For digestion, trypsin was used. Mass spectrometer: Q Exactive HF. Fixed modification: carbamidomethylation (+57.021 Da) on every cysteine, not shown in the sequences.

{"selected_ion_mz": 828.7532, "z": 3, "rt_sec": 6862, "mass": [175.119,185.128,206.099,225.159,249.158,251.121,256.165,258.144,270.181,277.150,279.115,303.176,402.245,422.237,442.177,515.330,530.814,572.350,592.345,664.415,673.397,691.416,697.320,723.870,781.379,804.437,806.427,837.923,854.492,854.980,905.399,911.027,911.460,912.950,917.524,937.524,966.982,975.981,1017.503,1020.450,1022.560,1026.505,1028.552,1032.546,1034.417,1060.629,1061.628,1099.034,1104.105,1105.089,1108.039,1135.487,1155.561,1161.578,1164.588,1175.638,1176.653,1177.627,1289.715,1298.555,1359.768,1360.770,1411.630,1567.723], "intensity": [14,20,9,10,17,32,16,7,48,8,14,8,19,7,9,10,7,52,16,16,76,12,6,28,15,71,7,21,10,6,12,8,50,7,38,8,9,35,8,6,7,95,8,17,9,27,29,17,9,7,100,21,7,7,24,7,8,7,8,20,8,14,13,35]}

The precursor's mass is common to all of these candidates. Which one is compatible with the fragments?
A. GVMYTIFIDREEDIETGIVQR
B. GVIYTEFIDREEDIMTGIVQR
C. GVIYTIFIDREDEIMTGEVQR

GVIYTEFIDREEDIMTGIVQR (B). Series b and y, matched ions: 8 for A, 20 for B and 10 for C.

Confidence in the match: 0.99
Fragment annotation:
175.119,y1
303.176,y2
402.245,y3
515.330,y4
572.350,y5
673.397,y6
804.437,y7
917.524,y8
1032.546,y9
723.870,y12²⁺
781.379,y13²⁺
837.923,y14²⁺
911.460,y15²⁺
975.981,y16²⁺
1026.505,y17²⁺
1108.039,y18²⁺
1164.588,y19²⁺
270.181,b3
1567.723,b13
1155.561,b20²⁺
966.982,y16-H2O²⁺
1017.503,y17-H2O²⁺
1099.034,y18-H2O²⁺
Probable co-eluting peptide: ALAATSFLTFVALDPNGKPVPVPR/3 at m/z 827.80, with b2 185.128, b3 256.165, y6 664.415, y10 1060.629, y13 1359.768